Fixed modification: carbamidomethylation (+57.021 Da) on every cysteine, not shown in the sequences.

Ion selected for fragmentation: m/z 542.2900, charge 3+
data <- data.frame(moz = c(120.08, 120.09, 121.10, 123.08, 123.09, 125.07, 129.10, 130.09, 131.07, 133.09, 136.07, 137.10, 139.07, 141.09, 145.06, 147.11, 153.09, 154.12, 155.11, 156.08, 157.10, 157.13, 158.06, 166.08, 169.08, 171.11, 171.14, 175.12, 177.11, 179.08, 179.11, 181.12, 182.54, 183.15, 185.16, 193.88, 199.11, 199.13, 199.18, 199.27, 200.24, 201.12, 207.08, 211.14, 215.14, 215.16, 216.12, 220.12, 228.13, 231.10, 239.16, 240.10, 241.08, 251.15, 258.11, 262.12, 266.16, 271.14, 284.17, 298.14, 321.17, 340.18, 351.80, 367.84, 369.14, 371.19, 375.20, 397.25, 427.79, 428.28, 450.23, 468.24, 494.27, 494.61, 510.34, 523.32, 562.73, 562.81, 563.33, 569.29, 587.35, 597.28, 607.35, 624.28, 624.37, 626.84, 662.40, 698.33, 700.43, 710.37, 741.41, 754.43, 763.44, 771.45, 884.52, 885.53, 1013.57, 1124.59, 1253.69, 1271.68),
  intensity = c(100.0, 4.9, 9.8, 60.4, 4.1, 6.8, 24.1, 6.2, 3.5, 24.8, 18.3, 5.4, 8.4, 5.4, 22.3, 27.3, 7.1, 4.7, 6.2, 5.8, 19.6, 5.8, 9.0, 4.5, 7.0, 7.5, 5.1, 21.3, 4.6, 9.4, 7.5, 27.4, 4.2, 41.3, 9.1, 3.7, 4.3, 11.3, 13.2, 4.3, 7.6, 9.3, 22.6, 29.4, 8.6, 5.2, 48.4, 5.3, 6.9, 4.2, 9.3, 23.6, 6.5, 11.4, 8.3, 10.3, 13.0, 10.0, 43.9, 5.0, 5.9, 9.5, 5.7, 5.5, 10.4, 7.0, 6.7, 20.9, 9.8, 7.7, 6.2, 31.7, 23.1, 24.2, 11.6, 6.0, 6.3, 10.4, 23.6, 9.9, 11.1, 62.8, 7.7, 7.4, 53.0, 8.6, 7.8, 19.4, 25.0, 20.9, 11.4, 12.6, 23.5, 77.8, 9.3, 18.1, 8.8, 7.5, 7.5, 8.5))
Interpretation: [+43.0058]-TPLEQEIFNLLHK (confidence 0.99)
Mods: carbamylation on the N-terminus
Mass error: -8.5 ppm
Cleavages seen: 9 of 12
Precursor neutral mass: 1623.848 Da
Order not fixed by the main ion series: P2-Q5
Interpreted peaks: y1 = 147.11, y2 = 284.17, y3 = 397.25, y3++ = 199.13, y4 = 510.34, y5 = 624.37, y6 = 771.45, y7 = 884.52, y8 = 1013.57, y12+++ = 494.27, b1 = 145.06, y1-H2O = 129.10, y1-NH3 = 130.09, y2-H2O = 266.16, y5-NH3 = 607.35, y6-NH3 = 754.43, y9-NH3++ = 562.81, y10-H2O++ = 626.84, int(PLE) = 340.18, int(LEQ) = 371.19, int(PLEQ) = 468.24, int(PLEQE) = 597.28, int(PLEQEI) = 710.37, imm(F) = 120.08, y12+++ M+1 = 494.61

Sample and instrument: Source organism: Homo sapiens. Recorded for this sample: run type: fraction series; strain: HEK293; material: cells; dose: 1 mg peptide; fraction: 02. The digestion used trypsin. Fragmentation mode: HCD.